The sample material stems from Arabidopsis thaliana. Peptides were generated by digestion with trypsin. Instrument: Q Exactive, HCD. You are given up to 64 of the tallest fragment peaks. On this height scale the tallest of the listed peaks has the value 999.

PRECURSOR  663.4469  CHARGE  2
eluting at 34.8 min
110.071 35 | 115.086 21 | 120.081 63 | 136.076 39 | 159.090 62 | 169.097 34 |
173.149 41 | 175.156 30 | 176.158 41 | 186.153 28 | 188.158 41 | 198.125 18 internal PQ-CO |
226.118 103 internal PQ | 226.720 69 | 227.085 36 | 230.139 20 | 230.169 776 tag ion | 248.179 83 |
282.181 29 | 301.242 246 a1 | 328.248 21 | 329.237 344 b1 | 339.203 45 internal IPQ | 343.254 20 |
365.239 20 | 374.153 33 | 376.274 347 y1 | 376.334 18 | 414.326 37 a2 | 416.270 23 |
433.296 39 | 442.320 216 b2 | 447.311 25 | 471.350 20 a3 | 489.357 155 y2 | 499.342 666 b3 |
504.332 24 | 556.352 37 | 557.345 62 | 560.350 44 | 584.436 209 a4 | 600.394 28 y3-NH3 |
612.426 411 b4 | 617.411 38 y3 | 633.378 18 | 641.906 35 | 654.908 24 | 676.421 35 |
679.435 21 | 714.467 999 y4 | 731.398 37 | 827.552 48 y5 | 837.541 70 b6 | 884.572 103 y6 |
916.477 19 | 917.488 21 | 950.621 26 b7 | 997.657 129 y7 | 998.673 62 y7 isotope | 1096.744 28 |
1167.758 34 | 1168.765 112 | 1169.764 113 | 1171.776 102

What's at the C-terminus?
Lysine, written K.

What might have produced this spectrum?
(+229.16)-VLGIPQIK(+229.16)
Match confidence: near certain

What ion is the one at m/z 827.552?
m/z 827.552 is identified as y5, representing the last 5 residues (IPQIK), charge 1+.

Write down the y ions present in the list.
y1, y2, y3, y4, y5, y6 and y7.

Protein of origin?
26S proteasome non-ATPase regulatory subunit 13 homolog A (RPN9A, Q8RWF0), residues 349 to 356; the same sequence is also encoded elsewhere (other genes: 4).